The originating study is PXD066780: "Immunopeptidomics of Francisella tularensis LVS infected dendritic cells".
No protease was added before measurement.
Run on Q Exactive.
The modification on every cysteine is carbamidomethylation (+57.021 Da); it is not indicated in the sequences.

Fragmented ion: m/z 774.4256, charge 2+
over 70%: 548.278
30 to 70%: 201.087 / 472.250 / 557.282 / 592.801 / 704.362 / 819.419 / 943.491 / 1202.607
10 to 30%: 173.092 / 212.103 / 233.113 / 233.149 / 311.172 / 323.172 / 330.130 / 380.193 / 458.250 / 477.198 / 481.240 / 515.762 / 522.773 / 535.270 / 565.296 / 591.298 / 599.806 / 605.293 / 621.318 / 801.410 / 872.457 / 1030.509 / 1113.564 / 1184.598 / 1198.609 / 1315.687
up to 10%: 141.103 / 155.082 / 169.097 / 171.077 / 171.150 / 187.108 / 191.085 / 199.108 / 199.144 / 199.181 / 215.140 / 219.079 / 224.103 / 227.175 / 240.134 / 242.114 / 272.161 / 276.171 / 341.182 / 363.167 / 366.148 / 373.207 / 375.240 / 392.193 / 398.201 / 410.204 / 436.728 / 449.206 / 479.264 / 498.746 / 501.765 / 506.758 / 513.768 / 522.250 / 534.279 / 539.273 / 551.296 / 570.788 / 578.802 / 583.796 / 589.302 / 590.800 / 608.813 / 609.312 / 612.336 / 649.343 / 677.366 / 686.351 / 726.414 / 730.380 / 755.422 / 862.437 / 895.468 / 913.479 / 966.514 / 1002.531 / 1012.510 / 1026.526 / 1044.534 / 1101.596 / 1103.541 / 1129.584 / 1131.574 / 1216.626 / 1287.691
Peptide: AEEFKVPAATSAIIT [0.90]
Modified residues: none
Chemical formula: C70H114N16O23
Monoisotopic mass: 1546.8243 Da
Mass error: +8.0 ppm
Cleavages seen: 12 of 14
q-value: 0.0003
From protein: Ubiquitin-fold modifier 1 (Ufm1, P61961)
Observed mass: 1546.837 Da
Order taken from the database: A1-E2, I14-T15
Peak assignments: 141.103 [int PA-CO], 169.097 [int PA], 173.092 [a2], 199.181 [int II-CO], 201.087 [b2], 215.140 [y2-H2O], 227.175 [int II], 233.149 [y2], 240.134 [int PAA], 272.161 [int SAI], 276.171 [int FK], 330.130 [b3], 341.182 [int PAAT], 373.207 [int TSAI], 375.240 [int FKV], 436.728 [b8²⁺], 449.206 [a4], 472.250 [b9²⁺], 477.198 [b4], 513.768 [b10-H2O²⁺], 522.773 [b10²⁺], 557.282 [b11-H2O²⁺], 592.801 [b12-H2O²⁺], 605.293 [b5], 649.343 [b13-H2O²⁺], 686.351 [b6-H2O], 704.362 [b6], 730.380 [y14-NH3²⁺], 801.410 [b7], 872.457 [b8], 943.491 [b9], 1026.526 [b10-H2O], 1044.534 [b10], 1113.564 [b11-H2O], 1131.574 [b11], 1184.598 [b12-H2O], 1202.607 [b12], 1287.691 [a13], 1315.687 [b13]